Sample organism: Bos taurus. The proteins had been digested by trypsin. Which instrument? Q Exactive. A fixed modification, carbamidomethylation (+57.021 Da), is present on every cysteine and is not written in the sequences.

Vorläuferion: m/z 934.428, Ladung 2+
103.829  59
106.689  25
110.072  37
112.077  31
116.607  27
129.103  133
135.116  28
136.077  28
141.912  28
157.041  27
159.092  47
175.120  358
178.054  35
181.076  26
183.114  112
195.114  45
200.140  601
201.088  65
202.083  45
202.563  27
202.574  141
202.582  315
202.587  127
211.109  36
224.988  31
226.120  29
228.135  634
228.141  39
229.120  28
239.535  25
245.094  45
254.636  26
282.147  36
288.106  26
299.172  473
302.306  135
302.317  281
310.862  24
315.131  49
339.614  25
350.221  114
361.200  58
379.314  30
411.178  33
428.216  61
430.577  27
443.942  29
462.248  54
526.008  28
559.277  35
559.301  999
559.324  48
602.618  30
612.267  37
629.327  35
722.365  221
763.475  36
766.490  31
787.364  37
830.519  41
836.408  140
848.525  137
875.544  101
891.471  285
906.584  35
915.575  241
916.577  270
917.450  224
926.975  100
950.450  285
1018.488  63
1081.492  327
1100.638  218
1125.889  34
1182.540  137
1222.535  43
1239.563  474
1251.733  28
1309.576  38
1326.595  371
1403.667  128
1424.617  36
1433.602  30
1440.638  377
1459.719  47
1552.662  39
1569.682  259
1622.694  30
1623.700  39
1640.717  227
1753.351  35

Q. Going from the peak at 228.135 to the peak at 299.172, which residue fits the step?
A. The two peaks differ by 71.037; this matches alanine (A), residue mass 71.037.

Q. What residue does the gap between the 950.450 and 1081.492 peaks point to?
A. The peaks are 131.042 apart, matching methionine (M) with residue mass 131.040.

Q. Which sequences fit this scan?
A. NLAENSGTMNNYPTWR (confident, 99%)

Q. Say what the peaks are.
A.
559.301 → y4
228.135 → b2
200.140 → a2
1239.563 → y10
299.172 → b3
1440.638 → y12
1326.595 → y11
175.120 → y1
1081.492 → y8
950.450 → y7
1569.682 → y13
1640.717 → y14
722.365 → y5
836.408 → y6
1182.540 → y9
201.088 → internal-AE
428.216 → b4
361.200 → y2
462.248 → y3
315.131 → internal-AEN
159.092 → immonium W
202.083 → internal-NS
1222.535 → y10-17
1552.662 → y13-17
1623.700 → y14-17
1309.576 → y11-17
612.267 → b6-17
787.364 → b8
282.147 → b3-17
211.109 → b2-17
1622.694 → y14-18
136.077 → immonium Y

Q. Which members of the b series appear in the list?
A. b2, b3, b4 and b8.

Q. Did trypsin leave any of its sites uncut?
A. None.